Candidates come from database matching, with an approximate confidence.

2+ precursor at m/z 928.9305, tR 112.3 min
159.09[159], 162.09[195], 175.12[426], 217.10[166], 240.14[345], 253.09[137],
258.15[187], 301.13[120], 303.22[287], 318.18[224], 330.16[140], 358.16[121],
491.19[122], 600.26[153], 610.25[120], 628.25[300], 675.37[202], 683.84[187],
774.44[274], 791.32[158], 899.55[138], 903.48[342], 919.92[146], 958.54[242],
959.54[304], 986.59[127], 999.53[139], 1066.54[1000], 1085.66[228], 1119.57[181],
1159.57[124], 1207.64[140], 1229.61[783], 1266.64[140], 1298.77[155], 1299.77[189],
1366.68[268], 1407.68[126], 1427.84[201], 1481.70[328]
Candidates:
#1 [Acetyl]-FWDHYYEVQAGMLR	good, 90%
Elemental formula: C87H117N21O23S | Monoisotopic mass: 1855.8352 Da | Mass error: +6.1 ppm | Intensity explained: 59% | Bonds covered: 8 of 13 | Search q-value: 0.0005 | Neutral mass: 1855.846 Da | Residues whose order the peaks leave open: F1-W2, Q9-L13
Matched peaks: [(159.09, "immonium W"), (162.09, "a(1)+"), (175.12, "y(1)+"), (253.09, "internal DH"), (301.13, "internal HY"), (358.16, "b(2)-H2O+"), (491.19, "b(3)+"), (600.26, "a(4)+"), (610.25, "b(4)-H2O+"), (628.25, "b(4)+"), (675.37, "y(6)+"), (683.84, "y(11)++"), (774.44, "y(7)+"), (791.32, "b(5)+"), (903.48, "y(8)+"), (919.92, "parent-H2O++"), (1066.54, "y(9)+"), (1229.61, "y(10)+"), (1366.68, "y(11)+"), (1481.70, "y(12)+")]

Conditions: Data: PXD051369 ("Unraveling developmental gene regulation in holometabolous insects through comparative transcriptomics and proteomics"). Organism(s): Bombyx mori. The sample: material: whole animal; time: egg, freshly laid (white); stage: egg. Peptides were produced with trypsin as the protease. Tandem mass spectra were obtained on Orbitrap Exploris 480 by means of HCD fragmentation.